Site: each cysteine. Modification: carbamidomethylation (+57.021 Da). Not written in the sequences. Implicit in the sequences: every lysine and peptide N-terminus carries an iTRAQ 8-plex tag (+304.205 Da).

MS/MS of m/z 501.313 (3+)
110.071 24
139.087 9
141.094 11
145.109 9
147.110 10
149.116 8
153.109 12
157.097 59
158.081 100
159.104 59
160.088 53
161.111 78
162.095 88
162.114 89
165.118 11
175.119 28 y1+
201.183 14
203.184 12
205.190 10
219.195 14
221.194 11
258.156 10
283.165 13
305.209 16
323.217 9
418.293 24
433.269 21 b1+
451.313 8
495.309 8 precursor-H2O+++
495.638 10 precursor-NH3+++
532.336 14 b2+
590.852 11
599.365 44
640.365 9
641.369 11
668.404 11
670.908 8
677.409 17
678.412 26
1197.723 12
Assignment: QVISYKR, probability 0.90
Mods: only the fixed ones
Elemental formula: C54[13C]14H116N18[15N]2O17
Theoretical neutral mass: 1500.9238 Da
Source protein: Large ribosomal subunit protein eL14 domain-containing protein (PTTT1_LOCUS45614, A0A8J9SEM6)

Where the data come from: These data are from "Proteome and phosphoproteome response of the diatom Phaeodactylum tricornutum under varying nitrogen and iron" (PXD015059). Species of origin: Phaeodactylum tricornutum. Recorded for this sample: material: cells. Protease used: trypsin. For these measurements the instrument was LTQ Orbitrap Velos.